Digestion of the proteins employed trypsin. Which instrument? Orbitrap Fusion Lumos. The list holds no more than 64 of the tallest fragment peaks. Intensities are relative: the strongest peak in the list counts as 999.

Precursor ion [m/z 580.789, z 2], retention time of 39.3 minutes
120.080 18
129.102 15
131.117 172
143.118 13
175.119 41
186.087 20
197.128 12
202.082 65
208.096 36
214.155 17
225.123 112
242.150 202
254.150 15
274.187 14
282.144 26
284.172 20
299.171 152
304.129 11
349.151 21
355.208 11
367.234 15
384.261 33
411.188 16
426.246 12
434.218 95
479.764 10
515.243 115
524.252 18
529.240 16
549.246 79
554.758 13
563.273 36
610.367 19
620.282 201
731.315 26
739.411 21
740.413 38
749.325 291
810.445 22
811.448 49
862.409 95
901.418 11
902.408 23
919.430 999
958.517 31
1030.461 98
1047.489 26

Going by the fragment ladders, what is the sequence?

The precursor's neutral mass is 1159.563 Da, given m/z 580.789 and charge 2+.

The y ions, taken from the C-terminus, build up from water plus a proton (19.018):
y1 175.119: +156.101 = R
y2 274.187: +99.068 = V
y3 434.218: +160.031 = C(+57.02)
y4 549.246: +115.028 = D
y5 620.282: +71.036 = A
y6 749.325: +129.043 = E
y7 862.409: +113.084 = L/I
y8 919.430: +57.021 = G
y9 1047.489: +128.059 = Q
Final y -> MH+: 113.08 = L/I

b-ion series, N-terminus onward, starting at 1.007 (a proton):
b2 242.150: +241.143 = a gap that fits L/I + Q (order open)
b3 299.171: +57.021 = G

The peptide comes out as LQGLEADC[+57.0215]VR, calculated mass 1159.566 Da. The masses do not tell L from I, so that choice is not read from the ladders.

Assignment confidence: very strong
Labelled peaks: y1 at 175.119; internal-QG at 186.087; a2 at 214.155; b2-NH3 at 225.123; b2 at 242.150; y2 at 274.187; b3-NH3 at 282.144; b3 at 299.171; y3 at 434.218; y9-H2O++ at 515.243; y9++ at 524.252; y4 at 549.246; y5 at 620.282; y6-H2O at 731.315; y6 at 749.325; y7 at 862.409; y8-H2O at 901.418; y8-NH3 at 902.408; y8 at 919.430; y9-NH3 at 1030.461; y9 at 1047.489